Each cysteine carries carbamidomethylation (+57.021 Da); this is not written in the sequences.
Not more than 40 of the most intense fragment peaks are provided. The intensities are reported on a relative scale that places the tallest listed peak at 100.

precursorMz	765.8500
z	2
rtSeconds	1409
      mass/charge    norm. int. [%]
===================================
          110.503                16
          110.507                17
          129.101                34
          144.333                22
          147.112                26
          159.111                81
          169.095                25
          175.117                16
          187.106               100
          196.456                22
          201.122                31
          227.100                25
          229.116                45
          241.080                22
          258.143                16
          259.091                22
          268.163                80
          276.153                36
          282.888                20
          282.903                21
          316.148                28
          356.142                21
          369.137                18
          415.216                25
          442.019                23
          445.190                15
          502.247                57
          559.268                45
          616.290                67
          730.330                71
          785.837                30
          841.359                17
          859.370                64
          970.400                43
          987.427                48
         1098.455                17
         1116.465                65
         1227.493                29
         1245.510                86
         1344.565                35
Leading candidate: VSVEEQENGGPEEK [very strong, 99%]
Formula: C62H99N17O28
Theoretical neutral mass: 1529.6845 Da
Precursor error: +0.6 ppm
Backbone bonds with an ion: 11 of 13
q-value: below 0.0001
Taxon: Sparus aurata
Annotated peaks: 187.106 -> b2, 1245.510 -> y11, 159.111 -> a2, 268.163 -> b3-H2O, 730.330 -> y7, 616.290 -> y6, 1116.465 -> y10, 859.370 -> y8, 502.247 -> y4, 987.427 -> y9, 229.116 -> int(VE), 559.268 -> y5, 970.400 -> y9-NH3, 276.153 -> y2, 129.101 -> y1-H2O, 201.122 -> int(VE-CO), 1227.493 -> y11-H2O, 316.148 -> int(SVE), 147.112 -> y1, 169.095 -> b2-H2O, 227.100 -> int(PE), 415.216 -> b4, 259.091 -> int(EE), 241.080 -> int(EE-H2O), 356.142 -> int(PEE), 841.359 -> y8-H2O, 1098.455 -> y10-H2O, 258.143 -> y2-H2O, 445.190 -> int(SVEE)

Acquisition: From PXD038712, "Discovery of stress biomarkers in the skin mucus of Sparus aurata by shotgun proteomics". Origin (species): Sparus aurata. Proteolytic enzyme: trypsin. Instrument of acquisition: Q Exactive.